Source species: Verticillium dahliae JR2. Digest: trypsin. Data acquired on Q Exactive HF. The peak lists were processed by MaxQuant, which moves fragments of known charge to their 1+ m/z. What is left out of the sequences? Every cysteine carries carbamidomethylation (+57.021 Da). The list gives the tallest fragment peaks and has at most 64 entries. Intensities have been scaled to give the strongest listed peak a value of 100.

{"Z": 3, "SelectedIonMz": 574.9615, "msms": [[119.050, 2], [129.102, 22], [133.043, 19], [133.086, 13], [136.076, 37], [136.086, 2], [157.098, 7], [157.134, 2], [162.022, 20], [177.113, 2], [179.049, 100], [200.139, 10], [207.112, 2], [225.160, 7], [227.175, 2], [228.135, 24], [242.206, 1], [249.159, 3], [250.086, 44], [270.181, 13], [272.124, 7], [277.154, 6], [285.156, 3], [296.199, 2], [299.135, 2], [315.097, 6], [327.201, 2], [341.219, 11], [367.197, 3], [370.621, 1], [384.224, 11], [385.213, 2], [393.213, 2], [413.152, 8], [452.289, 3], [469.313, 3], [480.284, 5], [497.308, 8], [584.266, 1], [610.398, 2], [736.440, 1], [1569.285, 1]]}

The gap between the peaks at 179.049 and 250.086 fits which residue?
Taking the difference yields 71.037, in agreement with alanine (A), residue mass 71.037.

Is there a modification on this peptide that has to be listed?
The answer is no.

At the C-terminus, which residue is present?
Cysteine (C)

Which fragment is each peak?
129.102 a2, 133.043 immonium C(cam), 136.076 immonium Y, 157.098 b2, 179.049 y1, 200.139 internal IN-CO, 227.175 internal II, 228.135 internal IN, 249.159 internal LY-CO, 250.086 y2, 270.181 b3, 272.124 internal DGV, 277.154 internal LY, 327.201 internal VIN, 341.219 internal INI, 367.197 b4-NH3, 384.224 b4, 413.152 y3, 469.313 a5, 480.284 b5-NH3, 497.308 b5, 610.398 b6, 736.440 b8-H2O

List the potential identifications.
GVINIIGSATDGVLYAC
Chance of being right: 99%

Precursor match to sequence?
Against the calculated m/z of 574.9626, the error is -1.8 ppm.

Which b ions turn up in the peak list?
b2, b3, b4, b5 and b6.